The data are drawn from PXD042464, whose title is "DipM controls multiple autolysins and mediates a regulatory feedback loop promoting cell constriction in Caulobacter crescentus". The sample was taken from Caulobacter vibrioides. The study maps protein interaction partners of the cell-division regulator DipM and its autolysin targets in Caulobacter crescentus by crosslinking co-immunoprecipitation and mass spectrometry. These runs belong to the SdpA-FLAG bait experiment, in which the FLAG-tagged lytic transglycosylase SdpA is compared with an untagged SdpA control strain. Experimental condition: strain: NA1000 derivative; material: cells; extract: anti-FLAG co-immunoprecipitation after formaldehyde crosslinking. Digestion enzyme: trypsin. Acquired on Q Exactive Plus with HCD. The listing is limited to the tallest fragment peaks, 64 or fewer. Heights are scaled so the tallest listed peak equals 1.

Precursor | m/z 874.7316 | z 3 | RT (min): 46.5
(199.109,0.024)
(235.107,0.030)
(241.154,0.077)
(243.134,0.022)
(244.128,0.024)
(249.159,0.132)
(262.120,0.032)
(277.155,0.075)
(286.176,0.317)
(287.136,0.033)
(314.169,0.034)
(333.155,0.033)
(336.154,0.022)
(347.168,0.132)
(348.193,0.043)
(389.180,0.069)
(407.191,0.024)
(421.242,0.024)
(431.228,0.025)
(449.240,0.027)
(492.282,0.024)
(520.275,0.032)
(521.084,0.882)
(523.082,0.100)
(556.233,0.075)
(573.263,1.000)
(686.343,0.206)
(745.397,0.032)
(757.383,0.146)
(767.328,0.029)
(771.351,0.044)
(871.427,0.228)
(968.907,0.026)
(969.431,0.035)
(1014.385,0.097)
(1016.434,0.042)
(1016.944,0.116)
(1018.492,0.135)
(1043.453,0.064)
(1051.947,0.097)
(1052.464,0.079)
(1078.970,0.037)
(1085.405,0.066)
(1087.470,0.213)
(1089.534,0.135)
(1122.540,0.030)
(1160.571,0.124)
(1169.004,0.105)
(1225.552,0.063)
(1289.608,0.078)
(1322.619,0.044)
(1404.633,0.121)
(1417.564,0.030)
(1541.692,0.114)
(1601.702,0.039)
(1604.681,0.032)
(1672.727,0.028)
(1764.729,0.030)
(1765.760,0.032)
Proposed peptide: TALYAATEEMHDEAAFNALPEGDR - 0.99
Modifications: none
Error: +1.0 ppm
Intensity explained: 71%
Bond coverage: 17 of 23
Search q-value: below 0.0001
From protein: Proline--tRNA ligase (proS, B8GWT1)
Protein positions: 252-275
Organism: Caulobacter vibrioides
Precursor neutral mass: 2621.173 Da
Annotated peaks: 235.107 is internal YA, 244.128 is internal AAT, 249.159 is internal LY-CO, 262.120 is internal FN, 277.155 is internal LY, 286.176 is b3+, 287.136 is y5++, 333.155 is internal AFN, 347.168 is y3+, 348.193 is internal ALY, 407.191 is internal YAAT, 421.242 is a4+, 431.228 is b4-H2O+, 449.240 is b4+, 492.282 is a5+, 520.275 is b5+, 556.233 is y5-NH3+, 573.263 is y5+, 686.343 is y6+, 757.383 is y7+, 767.328 is b14++, 771.351 is y14++, 871.427 is y8+, 968.907 is b18++, 1016.434 is y18++, 1016.944 is b19-NH3++, 1018.492 is y9+, 1043.453 is y19-NH3++, 1051.947 is y19++, 1078.970 is y20-NH3++, 1087.470 is y20++, 1089.534 is y10+, 1160.571 is y11+, 1169.004 is y21++, 1225.552 is y22++, 1289.608 is y12+, 1404.633 is y13+, 1541.692 is y14+, 1604.681 is b15+, 1672.727 is y15+